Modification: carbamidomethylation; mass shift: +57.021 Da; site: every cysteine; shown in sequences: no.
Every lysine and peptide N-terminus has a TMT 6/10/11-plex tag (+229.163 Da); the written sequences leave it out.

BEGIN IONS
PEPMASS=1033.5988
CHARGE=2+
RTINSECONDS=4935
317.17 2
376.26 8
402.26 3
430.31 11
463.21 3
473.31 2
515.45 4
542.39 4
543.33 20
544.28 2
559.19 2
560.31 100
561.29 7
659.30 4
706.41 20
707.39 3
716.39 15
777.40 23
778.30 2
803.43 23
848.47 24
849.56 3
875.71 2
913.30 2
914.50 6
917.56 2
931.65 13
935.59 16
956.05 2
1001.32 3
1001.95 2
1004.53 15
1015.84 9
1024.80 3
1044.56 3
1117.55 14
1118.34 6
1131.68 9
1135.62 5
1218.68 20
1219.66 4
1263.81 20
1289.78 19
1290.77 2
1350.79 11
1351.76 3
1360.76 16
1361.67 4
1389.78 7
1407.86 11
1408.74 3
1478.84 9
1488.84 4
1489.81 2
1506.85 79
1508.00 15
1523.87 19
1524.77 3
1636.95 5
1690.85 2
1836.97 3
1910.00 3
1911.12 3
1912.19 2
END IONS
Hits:
* SLIYAASSLQSGVPSK (confidence 99%)
Mods: only the fixed ones; Molecular formula: C87[13C]8H158N20[15N]2O28; Calculated mass: 2065.1825 Da; Explained intensity: 94%; Bond coverage: 15 of 15
Marked peaks:
b1: 317.17
y1: 376.26
a2: 402.26
b2: 430.31
y2: 463.21
a3: 515.45
y3-H2O: 542.39
b3: 543.33
b3 isotope: 544.28
y3: 560.31
y3 isotope: 561.29
y4: 659.30
b4: 706.41
b4 isotope: 707.39
y5: 716.39
b5: 777.40
b5 isotope: 778.30
y6: 803.43
b6: 848.47
b6 isotope: 849.56
y15++: 875.71
y7-NH3: 914.50
b7-H2O: 917.56
y7: 931.65
b7: 935.59
b8-H2O: 1004.53
precursor-H2O++: 1024.80
y8: 1044.56
b9-H2O: 1117.55
y9: 1131.68
b9: 1135.62
y10: 1218.68
y10 isotope: 1219.66
b10: 1263.81
y11: 1289.78
y11 isotope: 1290.77
b11: 1350.79
b11 isotope: 1351.76
y12: 1360.76
y12 isotope: 1361.67
b12-H2O: 1389.78
b12: 1407.86
b12 isotope: 1408.74
a13: 1478.84
b13-H2O: 1488.84
b13: 1506.85
b13 isotope: 1508.00
y13: 1523.87
y13 isotope: 1524.77
y14: 1636.95
b15: 1690.85

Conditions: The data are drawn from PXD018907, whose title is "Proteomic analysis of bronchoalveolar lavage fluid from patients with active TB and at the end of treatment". Taxon: Homo sapiens. Recorded for this sample: material: bronchoalveolar lavage fluid supernatant; mixed groups: active TB pretreatment and end of treatment in one TMT set; extract: albumin and IgG depleted, C18 StageTip fractionated peptides; fraction: fraction 9. The enzyme used for digestion was trypsin. Fragmentation: CID; instrument: Orbitrap Fusion Lumos. The fragment scans are low resolution (about ±0.5 m/z).